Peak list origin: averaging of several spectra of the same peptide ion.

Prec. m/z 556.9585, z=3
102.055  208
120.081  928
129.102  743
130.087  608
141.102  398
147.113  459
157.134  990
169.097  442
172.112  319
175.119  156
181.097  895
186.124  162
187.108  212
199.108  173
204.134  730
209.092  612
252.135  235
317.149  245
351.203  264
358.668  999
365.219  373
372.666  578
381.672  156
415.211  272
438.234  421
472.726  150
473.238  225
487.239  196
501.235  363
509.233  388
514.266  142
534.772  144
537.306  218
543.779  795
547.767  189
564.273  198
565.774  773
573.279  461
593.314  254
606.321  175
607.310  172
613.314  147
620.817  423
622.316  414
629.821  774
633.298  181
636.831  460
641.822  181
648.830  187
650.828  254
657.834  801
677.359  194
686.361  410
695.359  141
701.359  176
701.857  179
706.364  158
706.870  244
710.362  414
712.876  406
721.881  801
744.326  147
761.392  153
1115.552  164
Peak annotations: 120.081 F immonium, 721.881 y14(2+), 629.821 y12(2+), 129.102 y1-H2O, 204.134 y2, 209.092 b2-H2O, 130.087 y1-NH3, 573.279 y11(2+), 147.113 y1, 620.817 y12-H2O(2+), 438.234 y4, 686.361 y13(2+), 712.876 y14-H2O(2+), 351.203 y3, 537.306 y5, 187.108 y2-NH3, 102.055 a1, 564.273 y11-H2O(2+), 677.359 y13-H2O(2+), 633.298 int PAILAE(k), 199.108 a2, 186.124 y2-H2O, 761.392 y15-H2O(2+), 744.326 b7-H2O
Proposed sequence: EPAILAEISGIVSFGK + a potassium ion in place of a proton (+37.956 Da) (site open) (confidence 0.99)
Organism: Escherichia coli

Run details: Derived from Escherichia coli. The method of fragmentation was HCD.